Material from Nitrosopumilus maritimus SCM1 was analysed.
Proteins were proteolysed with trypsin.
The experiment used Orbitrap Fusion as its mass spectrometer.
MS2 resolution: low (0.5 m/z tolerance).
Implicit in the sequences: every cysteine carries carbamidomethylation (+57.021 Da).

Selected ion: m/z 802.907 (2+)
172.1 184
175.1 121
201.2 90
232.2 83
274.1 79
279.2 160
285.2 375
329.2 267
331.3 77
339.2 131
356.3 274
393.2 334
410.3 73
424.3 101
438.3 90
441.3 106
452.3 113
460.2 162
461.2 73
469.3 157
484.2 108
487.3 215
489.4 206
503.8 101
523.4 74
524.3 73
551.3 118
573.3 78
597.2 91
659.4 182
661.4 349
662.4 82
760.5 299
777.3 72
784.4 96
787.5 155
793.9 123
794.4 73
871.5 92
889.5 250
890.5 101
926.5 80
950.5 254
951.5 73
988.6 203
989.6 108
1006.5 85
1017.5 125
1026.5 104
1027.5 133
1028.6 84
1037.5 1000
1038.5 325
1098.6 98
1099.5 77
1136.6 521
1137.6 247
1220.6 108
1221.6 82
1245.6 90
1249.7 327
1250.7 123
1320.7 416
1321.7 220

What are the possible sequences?
#1 NGIALVSYQGDGTPGR (99%)

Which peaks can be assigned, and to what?
172.1 → b_2
175.1 → y_1
232.2 → y_2
285.2 → b_3
329.2 → y_3
339.2 → b_4-NH3
356.3 → b_4
441.3 → a_5
452.3 → b_5-NH3
469.3 → b_5
487.3 → y_5
551.3 → b_6-NH3
659.4 → y_7
787.5 → y_8
793.9 → parent-H2O^2
950.5 → y_9
951.5 → y_9+i
1037.5 → y_10
1038.5 → y_10+i
1136.6 → y_11
1137.6 → y_11+i
1249.7 → y_12
1250.7 → y_12+i
1320.7 → y_13
1321.7 → y_13+i

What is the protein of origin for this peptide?
Beta-lactamase domain protein (Nmar_1539, A9A4Y1), residues 322 to 337.